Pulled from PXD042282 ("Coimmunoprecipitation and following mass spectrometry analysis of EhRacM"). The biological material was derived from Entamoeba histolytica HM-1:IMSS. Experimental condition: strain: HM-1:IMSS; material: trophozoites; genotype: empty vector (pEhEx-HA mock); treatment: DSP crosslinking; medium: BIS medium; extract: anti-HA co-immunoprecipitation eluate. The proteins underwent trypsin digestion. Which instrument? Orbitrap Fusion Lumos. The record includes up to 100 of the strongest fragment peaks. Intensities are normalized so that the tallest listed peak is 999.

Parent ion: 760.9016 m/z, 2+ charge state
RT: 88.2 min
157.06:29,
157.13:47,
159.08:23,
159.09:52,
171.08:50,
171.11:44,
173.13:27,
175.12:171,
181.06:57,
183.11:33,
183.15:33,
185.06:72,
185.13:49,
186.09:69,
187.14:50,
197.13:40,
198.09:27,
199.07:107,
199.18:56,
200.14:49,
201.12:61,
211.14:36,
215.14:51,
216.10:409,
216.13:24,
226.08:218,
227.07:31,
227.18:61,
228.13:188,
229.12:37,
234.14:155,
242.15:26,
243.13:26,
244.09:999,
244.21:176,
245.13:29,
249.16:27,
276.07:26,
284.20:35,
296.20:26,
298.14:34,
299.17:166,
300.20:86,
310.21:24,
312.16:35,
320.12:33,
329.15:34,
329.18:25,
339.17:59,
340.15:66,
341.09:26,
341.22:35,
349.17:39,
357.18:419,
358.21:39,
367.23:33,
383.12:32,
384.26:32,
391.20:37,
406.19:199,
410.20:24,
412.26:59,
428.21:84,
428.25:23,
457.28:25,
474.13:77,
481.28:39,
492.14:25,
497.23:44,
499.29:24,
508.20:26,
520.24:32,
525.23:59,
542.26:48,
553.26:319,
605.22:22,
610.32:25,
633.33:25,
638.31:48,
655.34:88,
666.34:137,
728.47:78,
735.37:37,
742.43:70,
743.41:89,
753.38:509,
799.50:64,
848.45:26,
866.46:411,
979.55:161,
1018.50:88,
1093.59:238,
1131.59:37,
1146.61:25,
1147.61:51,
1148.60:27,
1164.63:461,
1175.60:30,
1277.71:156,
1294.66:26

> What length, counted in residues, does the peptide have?
14 amino acid residues.

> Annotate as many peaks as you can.
y2 = 234.14, y3 = 349.17, y4 = 406.19, y5 = 553.26, y6 = 666.34, y7 = 753.38, y8 = 866.46, y9 = 979.55, y10 = 1093.59, y11 = 1164.63, y12 = 1277.71, b2 = 244.09, b3 = 357.18, b4 = 428.21, b5 = 542.26, b6 = 655.34, y2-18 = 216.13, y7-18 = 735.37, y8-18 = 848.45, y11-18 = 1146.61, y11-17 = 1147.61, b2-18 = 226.08, b2-17 = 227.07, b3-18 = 339.17, b3-17 = 340.15, b4-18 = 410.20, b5-17 = 525.23, b6-17 = 638.31, a2 = 216.10, a3 = 329.18, internal IA-28 = 157.13, internal IS-28 = 173.13, internal IS-18 = 183.11, internal IA = 185.13, internal AN = 186.09, internal LI-28 = 199.18, internal NL-28 = 200.14, internal IS = 201.12, internal EI-28 = 215.14, internal LI = 227.18, internal NL = 228.13, internal EI = 243.13, internal IAN = 299.17, internal FGD = 320.12, internal NLI = 341.22, internal IANL = 412.26, internal NLIS = 428.25

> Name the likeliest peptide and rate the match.
NEIANLISLFGDSK, probability 99%

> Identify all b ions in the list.
b2, b3, b4, b5 and b6.

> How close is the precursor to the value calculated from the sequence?
Calculated m/z: 760.9014; error: +0.3 ppm.